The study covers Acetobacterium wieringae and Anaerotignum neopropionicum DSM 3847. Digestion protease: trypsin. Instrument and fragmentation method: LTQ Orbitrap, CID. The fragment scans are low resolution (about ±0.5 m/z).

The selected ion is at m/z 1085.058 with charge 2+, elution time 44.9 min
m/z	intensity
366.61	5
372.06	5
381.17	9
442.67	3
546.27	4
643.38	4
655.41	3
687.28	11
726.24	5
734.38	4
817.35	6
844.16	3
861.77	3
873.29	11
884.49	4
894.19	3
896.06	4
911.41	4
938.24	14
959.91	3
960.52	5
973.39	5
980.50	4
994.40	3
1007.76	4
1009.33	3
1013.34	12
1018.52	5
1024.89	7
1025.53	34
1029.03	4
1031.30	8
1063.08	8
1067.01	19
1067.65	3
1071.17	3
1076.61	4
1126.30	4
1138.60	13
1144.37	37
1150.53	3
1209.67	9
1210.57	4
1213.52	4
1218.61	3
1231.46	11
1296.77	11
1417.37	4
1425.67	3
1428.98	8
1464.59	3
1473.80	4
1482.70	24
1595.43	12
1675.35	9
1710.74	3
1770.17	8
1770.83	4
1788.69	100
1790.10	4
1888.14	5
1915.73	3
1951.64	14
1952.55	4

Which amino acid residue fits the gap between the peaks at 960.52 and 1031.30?
It works out to 70.78, which fits alanine (A) (residue mass 71.04).

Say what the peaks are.
381.17,y3+ +YAK
938.24,y8+
1025.53,y9+ +S
1138.60,y10+ +L
1209.67,y11+ +A
1296.77,y12+ +S
1425.67,y13+ +E
1482.70,y14+ +G
1595.43,y15+ +L
687.28,b6+
873.29,b8+ +GE
960.52,b9+ +S
1031.30,b10+ +A
1144.37,b11+ +L
1231.46,b12+ +S
1788.69,b17+
1951.64,b18+ +Y
1464.59,y14-H2O+
372.06,b3-H2O+
726.24,b7-H2O+
1013.34,b10-H2O+
1126.30,b11-H2O+
1213.52,b12-H2O+
1770.83,b17-H2O+
546.27,a5+
1210.57,y11+ isotope
1952.55,b18+ isotope

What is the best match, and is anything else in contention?
ELM[+15.9949]AILGESALSDTDLIYAK
Confidence: 99%

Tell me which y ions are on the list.
y3, y8, y9, y10, y11, y12, y13, y14 and y15.

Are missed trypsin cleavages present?
None were missed.